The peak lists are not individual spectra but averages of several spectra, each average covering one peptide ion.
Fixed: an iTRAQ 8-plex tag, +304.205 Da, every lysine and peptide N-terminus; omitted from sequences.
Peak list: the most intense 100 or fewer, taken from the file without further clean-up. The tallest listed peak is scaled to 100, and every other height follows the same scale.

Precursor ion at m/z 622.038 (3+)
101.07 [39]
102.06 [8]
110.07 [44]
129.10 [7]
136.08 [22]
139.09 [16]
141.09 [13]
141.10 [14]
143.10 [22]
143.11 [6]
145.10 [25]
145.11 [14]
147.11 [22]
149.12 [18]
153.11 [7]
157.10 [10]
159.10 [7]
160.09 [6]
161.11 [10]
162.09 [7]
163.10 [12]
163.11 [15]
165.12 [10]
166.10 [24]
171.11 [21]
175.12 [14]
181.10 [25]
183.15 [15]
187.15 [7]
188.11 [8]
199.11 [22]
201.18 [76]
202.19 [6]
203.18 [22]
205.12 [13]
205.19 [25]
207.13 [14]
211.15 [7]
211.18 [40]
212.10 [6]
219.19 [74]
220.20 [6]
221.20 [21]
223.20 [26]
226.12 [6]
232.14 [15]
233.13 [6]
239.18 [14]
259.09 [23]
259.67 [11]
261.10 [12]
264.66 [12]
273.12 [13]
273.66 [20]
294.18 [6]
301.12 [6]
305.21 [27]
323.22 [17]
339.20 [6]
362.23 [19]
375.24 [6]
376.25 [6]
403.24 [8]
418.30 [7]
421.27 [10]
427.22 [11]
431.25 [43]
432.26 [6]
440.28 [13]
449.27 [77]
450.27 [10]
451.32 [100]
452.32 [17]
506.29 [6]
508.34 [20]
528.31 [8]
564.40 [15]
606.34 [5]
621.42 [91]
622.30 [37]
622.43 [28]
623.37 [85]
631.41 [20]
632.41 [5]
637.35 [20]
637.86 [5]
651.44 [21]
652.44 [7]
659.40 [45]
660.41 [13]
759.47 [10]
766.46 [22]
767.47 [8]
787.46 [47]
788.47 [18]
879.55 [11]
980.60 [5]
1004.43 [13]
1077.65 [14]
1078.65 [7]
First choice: GSPIQPTLDSLK
Chance of being right: 99%
Protein: Lysine/arginine/ornithine-binding periplasmic protein (argT, P09551)
Identified fragments:
| m/z | ion |
|---|---|
| 101.07 | imm Q |
| 305.21 | tag ion |
| 339.20 | internal-PIQ |
| 362.23 | b(1) |
| 421.27 | a(2) |
| 427.22 | internal-PTLD |
| 431.25 | b(2)-H2O |
| 432.26 | b(2)-H2O 13C |
| 440.28 | y(5)++ |
| 449.27 | b(2) |
| 450.27 | b(2) 13C |
| 451.32 | y(1) |
| 452.32 | y(1) 13C |
| 528.31 | b(3)-H2O |
| 564.40 | y(2) |
| 631.41 | a(4) |
| 632.41 | a(4) 13C |
| 651.44 | y(3) |
| 652.44 | y(3) 13C |
| 659.40 | b(4) |
| 660.41 | b(4) 13C |
| 759.47 | a(5) |
| 766.46 | y(4) |
| 767.47 | y(4) 13C |
| 787.46 | b(5) |
| 788.47 | b(5) 13C |
| 879.55 | y(5) |
| 980.60 | y(6) |
| 1077.65 | y(7) |
| 1078.65 | y(7) 13C |

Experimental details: The sample is from Escherichia coli. Acquired with HCD fragmentation.